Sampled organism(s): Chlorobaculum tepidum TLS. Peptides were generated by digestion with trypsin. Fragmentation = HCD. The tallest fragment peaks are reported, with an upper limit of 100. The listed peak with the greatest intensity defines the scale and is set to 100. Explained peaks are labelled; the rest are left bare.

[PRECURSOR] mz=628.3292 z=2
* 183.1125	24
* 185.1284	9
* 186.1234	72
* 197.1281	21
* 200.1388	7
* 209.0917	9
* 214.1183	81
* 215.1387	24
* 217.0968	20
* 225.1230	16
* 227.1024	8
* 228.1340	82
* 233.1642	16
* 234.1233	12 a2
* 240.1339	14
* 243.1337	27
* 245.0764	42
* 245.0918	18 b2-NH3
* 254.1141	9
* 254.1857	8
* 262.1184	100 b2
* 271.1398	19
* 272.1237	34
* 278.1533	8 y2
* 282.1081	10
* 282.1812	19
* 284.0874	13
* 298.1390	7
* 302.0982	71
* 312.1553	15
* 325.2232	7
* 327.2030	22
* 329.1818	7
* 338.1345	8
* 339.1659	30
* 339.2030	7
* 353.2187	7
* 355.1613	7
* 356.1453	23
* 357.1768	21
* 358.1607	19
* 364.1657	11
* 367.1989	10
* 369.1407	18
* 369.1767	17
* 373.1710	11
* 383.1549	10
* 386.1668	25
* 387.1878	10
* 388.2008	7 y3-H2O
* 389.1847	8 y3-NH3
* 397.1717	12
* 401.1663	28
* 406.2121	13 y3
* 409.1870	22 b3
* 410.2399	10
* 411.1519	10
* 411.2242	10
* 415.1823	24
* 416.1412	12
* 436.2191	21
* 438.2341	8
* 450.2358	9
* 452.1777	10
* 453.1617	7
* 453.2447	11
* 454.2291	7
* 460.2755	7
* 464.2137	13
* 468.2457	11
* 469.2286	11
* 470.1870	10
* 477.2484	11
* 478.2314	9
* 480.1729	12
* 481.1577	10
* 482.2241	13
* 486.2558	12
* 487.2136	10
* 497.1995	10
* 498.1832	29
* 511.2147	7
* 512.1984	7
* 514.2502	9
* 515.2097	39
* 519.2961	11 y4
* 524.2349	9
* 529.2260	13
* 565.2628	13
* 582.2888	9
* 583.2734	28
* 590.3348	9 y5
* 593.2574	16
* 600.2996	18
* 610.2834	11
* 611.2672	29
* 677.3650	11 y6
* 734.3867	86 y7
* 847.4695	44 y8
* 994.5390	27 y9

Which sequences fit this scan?
FNFIGSALQMK
Est. probability: 99%
Could also be: nothing close

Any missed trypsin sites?
No missed cleavages.

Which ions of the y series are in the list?
y2, y3, y4, y5, y6, y7, y8 and y9.